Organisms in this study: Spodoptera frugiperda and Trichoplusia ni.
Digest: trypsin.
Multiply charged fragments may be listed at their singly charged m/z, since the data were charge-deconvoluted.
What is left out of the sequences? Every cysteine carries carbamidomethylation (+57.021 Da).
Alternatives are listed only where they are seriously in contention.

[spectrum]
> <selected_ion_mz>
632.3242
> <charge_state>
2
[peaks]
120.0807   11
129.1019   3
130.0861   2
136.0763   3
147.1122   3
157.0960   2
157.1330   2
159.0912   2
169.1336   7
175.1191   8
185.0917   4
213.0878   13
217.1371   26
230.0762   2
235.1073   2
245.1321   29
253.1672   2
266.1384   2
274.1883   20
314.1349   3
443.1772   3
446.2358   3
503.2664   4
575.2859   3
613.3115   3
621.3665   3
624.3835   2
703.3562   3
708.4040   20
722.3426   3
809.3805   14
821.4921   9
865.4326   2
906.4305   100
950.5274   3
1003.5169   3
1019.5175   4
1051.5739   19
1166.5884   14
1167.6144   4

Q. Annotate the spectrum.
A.
y8	906.4305
b2	245.1321
a2	217.1371
y2	274.1883
y7	809.3805
F immonium	120.0807
y1	175.1191
internal PS	185.0917
y9	1019.5175
y6	722.3426
y4	446.2358
internal PS-CO	157.0960
internal SF	235.1073

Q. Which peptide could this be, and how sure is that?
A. LMIPSFEGDVR
Reliability: near certain, 99%

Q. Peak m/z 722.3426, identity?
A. m/z 722.3426 is identified as y6, representing the last 6 residues (FEGDVR), charge 1+.

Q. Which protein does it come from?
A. Uncharacterized protein LOC113493035 (LOC113493035, A0A7E5VE98, Trichoplusia ni), residues 706 to 716.